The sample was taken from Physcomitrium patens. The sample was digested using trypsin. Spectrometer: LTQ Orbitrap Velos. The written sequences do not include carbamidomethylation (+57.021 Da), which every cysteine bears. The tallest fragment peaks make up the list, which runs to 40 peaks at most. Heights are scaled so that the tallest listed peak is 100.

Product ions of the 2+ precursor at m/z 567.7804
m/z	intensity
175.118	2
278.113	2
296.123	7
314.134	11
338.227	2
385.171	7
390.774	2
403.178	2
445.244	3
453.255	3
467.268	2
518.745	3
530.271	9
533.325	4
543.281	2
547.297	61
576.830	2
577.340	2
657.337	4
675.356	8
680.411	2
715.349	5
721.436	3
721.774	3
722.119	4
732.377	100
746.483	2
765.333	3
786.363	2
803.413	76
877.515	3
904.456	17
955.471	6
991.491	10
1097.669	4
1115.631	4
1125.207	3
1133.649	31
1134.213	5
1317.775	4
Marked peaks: y1 (175.118), b3-H2O (314.134), b4-H2O (385.171), b4 (403.178), y4-NH3 (530.271), y4 (547.297), y5 (675.356), y6-NH3 (715.349), y6 (732.377), y7 (803.413), y8 (904.456), y9 (991.491)
Possible peptides:
  [+42.0106]-TSTAGQPQFR (secure, 99%)
Precursor mass error: -0.3 ppm
Bonds covered: 7 of 9
Stretches of unproven order: P7-F9